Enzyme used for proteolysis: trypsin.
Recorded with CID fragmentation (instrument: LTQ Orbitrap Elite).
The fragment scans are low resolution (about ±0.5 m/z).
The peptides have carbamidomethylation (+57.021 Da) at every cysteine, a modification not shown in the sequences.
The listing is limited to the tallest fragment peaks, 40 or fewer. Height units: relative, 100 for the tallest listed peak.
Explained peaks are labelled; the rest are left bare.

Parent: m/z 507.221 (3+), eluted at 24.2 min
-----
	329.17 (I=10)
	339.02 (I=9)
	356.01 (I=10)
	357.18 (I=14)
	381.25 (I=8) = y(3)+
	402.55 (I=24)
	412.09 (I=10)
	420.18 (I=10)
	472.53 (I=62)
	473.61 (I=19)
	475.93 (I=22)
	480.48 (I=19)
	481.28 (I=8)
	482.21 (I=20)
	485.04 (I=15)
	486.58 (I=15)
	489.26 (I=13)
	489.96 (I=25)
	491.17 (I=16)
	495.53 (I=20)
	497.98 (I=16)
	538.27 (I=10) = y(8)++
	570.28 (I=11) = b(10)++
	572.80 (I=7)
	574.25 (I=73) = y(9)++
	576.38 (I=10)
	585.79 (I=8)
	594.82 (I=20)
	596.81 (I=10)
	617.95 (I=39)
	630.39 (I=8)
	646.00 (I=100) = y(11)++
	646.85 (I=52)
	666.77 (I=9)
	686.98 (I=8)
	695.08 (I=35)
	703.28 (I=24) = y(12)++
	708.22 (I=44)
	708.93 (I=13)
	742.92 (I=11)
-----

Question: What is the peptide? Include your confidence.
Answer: {"NDGSADRPYYM(ox)SK": 0.99}

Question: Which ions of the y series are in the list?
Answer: y3, y8, y9, y11 and y12.

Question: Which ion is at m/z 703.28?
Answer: That peak, m/z 703.28, is y(12)++: the last 12 residues (DGSADRPYYMSK), charge 2+.

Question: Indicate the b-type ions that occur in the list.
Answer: b10.

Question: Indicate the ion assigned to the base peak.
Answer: m/z 646.00 is labelled y(11)++, which refers to the last 11 residues (GSADRPYYMSK), charge 2+.